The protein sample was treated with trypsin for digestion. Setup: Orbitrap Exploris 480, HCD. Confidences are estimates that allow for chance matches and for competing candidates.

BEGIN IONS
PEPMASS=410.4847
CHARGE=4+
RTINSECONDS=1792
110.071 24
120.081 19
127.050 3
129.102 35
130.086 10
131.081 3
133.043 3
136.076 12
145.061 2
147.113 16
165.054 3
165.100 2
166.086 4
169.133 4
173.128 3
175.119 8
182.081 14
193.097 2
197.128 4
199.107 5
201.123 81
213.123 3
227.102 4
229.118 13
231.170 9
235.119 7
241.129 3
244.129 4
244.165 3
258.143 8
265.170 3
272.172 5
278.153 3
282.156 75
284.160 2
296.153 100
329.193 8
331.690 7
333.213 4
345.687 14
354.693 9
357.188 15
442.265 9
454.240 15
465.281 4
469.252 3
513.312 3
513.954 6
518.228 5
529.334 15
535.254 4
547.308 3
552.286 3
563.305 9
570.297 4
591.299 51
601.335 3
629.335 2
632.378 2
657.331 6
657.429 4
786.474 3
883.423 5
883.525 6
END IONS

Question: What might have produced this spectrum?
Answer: VTRPNTSPEKPVSVK
ID confidence: 0.99

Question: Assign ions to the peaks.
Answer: y1-H2O 129.102; y1-NH3 130.086; y1 147.113; a2 173.128; b2 201.123; y5++ 265.170; int(PVS) 284.160; y3 333.213; y8++ 442.265; int(TRPN) 469.252; y14+++ 513.954; y5 529.334; y6 657.429; y7 786.474; y8 883.525

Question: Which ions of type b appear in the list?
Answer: b2.

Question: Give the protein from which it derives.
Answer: Anion exchange protein (SLC4A7, A0A3Q1MXN1), residues 1222 to 1236.

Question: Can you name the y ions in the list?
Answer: y1, y3, y5, y6, y7, y8 and y14.